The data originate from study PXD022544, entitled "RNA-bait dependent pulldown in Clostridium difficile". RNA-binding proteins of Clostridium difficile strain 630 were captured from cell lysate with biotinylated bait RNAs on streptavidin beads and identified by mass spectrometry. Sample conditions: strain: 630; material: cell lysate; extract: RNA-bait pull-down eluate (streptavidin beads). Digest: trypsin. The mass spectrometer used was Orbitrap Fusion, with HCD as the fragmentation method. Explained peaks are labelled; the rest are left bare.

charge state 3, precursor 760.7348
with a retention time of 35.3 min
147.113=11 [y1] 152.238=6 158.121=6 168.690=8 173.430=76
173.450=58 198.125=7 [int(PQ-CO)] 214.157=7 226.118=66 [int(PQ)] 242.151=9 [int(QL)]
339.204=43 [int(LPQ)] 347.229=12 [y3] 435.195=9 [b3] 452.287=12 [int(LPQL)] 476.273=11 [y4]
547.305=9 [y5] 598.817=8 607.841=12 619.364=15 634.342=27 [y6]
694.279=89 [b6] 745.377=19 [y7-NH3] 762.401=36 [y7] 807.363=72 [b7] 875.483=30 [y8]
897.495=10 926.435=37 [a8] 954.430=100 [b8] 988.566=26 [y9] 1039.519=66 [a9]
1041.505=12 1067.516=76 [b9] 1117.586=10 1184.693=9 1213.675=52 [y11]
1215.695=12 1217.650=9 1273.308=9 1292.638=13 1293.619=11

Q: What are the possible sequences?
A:
1. RYDSGDIFLPQLIQSAETVK (secure)

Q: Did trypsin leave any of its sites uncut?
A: 1, located after R1.